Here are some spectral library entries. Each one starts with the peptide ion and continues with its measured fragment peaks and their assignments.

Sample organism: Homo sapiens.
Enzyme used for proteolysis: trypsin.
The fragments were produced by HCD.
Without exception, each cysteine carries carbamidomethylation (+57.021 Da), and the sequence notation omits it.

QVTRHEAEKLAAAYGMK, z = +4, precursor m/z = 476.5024
115.09 = 134 = internal AA-CO
129.10 = 907 = y1-H2O
130.09 = 371 = y1-NH3
136.08 = 484 = Imm-Y
143.08 = 119 = internal AA
147.11 = 495 = y1
182.13 = 138
183.11 = 294
199.18 = 124
200.14 = 240 = a2
240.13 = 125
278.15 = 234 = y2
289.16 = 305
292.13 = 133 = internal AYG
335.17 = 566 = y3
367.68 = 253 = b6-NH3^2
382.88 = 186
383.22 = 293
386.21 = 272
386.54 = 461
387.20 = 126
392.22 = 120
392.55 = 261
403.20 = 204 = b7-NH3^2
406.56 = 345
406.89 = 658
415.90 = 140
416.23 = 260
424.90 = 118
430.24 = 203
430.57 = 422
454.25 = 188
467.23 = 205 = b8-H2O^2
467.73 = 341
468.25 = 160
472.00 = 455 = precursor-H2O^4
472.25 = 801 = precursor-NH3^4
472.50 = 970 = precursor-NH3^4 isotope
474.26 = 127
498.24 = 677 = y4
531.28 = 338 = b9-H2O^2
531.78 = 409 = b9-NH3^2
559.29 = 191 = y15^3
566.80 = 124
567.29 = 142
569.28 = 760 = y5
579.31 = 227
579.81 = 233
588.31 = 224 = b10-NH3^2
605.32 = 177 = b5-NH3
623.83 = 124 = b11-NH3^2
624.34 = 155 = b11-NH3^2 isotope
640.31 = 895 = y6
659.35 = 122 = b12-NH3^2
711.35 = 1000 = y7
723.38 = 237
724.36 = 265
734.36 = 135 = b6-NH3
804.92 = 123 = b15-NH3^2
805.41 = 193
824.43 = 251 = y8
934.44 = 276 = b8-NH3
951.46 = 186 = b8
952.48 = 119
Chance of being right: 99%

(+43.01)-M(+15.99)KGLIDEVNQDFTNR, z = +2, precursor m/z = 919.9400
127.09 = 151
129.10 = 155
136.08 = 53
165.07 = 433
175.12 = 239 = y1
212.14 = 57
238.12 = 118
240.13 = 43
242.72 = 33
257.12 = 37
267.11 = 39
274.12 = 76
276.14 = 56
289.16 = 52 = y2
295.14 = 40
302.12 = 449 = b2-NH3
312.17 = 59 = b3-CH4SO
319.14 = 264 = b2
333.16 = 42
335.17 = 55
335.93 = 35
352.20 = 60
359.14 = 412 = b3-NH3
376.17 = 283 = b3
377.16 = 37
380.19 = 48
390.21 = 172 = y3
397.26 = 35
398.97 = 32
408.23 = 56
444.23 = 74
446.24 = 134
448.26 = 48
461.25 = 68 = a4
472.22 = 139 = b4-NH3
489.25 = 215 = b4
491.25 = 33
504.28 = 36
506.91 = 31
537.28 = 501 = y4
605.21 = 36
652.31 = 206 = y5
780.37 = 127 = y6
814.35 = 37
877.38 = 52 = y7-NH3
894.40 = 426 = y7
993.47 = 273 = y8
1122.52 = 390 = y9
1220.53 = 78 = y10-NH3
1221.50 = 50
1237.55 = 1000 = y10
1333.61 = 69 = y11-NH3
1350.63 = 593 = y11
1463.72 = 134 = y12
1464.70 = 54
1520.73 = 530 = y13
Chance of being right: 98%

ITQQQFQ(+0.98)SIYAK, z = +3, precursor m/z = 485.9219
120.08 = 799 = Imm-F
129.07 = 47
129.10 = 46 = y1-H2O
130.05 = 28
130.09 = 44 = y1-NH3
136.08 = 91 = Imm-Y
147.11 = 94 = y1
173.13 = 56
187.14 = 88 = a2
197.13 = 28 = b2-H2O
201.12 = 35 = y2-NH3
215.14 = 98 = b2
218.15 = 184 = y2
230.11 = 73 = internal TQ
231.11 = 66
236.13 = 92
240.10 = 91
244.65 = 65
247.65 = 28 = y4^2
249.12 = 37 = internal FQ(+0.98)-CO
257.12 = 150 = internal QQ
277.12 = 94 = internal FQ(+0.98)
291.17 = 28 = y5^2
291.65 = 58
300.16 = 110
325.19 = 111 = b3-H2O
334.16 = 32
342.67 = 131
343.20 = 44 = b3
351.19 = 142
358.17 = 53 = internal TQQ
359.70 = 41
360.23 = 65
364.19 = 56 = y3-NH3
368.16 = 66
381.21 = 414 = y3
385.18 = 34 = internal QQQ
420.22 = 35 = y7-H2O^2
429.22 = 67 = y7^2
436.22 = 32
454.23 = 38 = b4-NH3
470.20 = 32
471.26 = 188 = b4
475.24 = 30
484.25 = 52 = y8-H2O^2
488.28 = 190
494.30 = 167 = y4
497.00 = 48
548.28 = 32 = y9-H2O^2
581.33 = 1000 = y5
583.33 = 54
599.32 = 446 = b5
601.30 = 40
603.80 = 33
612.31 = 44 = y10-H2O^2
612.81 = 67 = y10-NH3^2
692.36 = 211 = y6-H2O
709.39 = 32
710.37 = 683 = y6
729.37 = 57
730.36 = 34
746.39 = 98 = b6
839.44 = 46 = y7-H2O
857.44 = 305 = y7
Chance of being right: 99%

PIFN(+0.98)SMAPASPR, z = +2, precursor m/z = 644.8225
115.09 = 14
120.08 = 114 = Imm-F
129.10 = 52
130.09 = 27
136.08 = 53
147.11 = 33
159.08 = 15 = internal AS
169.13 = 35
175.12 = 64 = y1
183.15 = 1000 = a2
187.14 = 191
191.11 = 28
197.13 = 71
199.18 = 312
211.14 = 434 = b2
213.99 = 20
215.14 = 86
219.10 = 118
225.12 = 21
227.18 = 146
233.13 = 18
233.17 = 20
243.11 = 29
243.13 = 14
244.17 = 60
255.02 = 53
255.15 = 62 = y2-NH3
256.13 = 14 = internal PAS
272.17 = 25 = y2
273.03 = 34
274.01 = 19
284.01 = 69
308.15 = 184
310.21 = 156
315.04 = 60
317.22 = 26
326.15 = 20
328.22 = 66
342.18 = 24 = y3-NH3
358.21 = 52 = b3
376.15 = 94
395.30 = 25
412.26 = 14
445.72 = 24
473.24 = 55 = b4
497.00 = 33
502.30 = 96
527.30 = 288 = y5
598.33 = 139 = y6
617.33 = 72
729.37 = 140 = y7
746.37 = 57
816.41 = 417 = y8
818.39 = 22
847.42 = 207
931.44 = 171 = y9
933.42 = 21
960.49 = 30
1060.51 = 20
1061.55 = 133
1077.54 = 22
1078.50 = 322 = y10
1169.59 = 18
1242.88 = 18
Chance of being right: 99%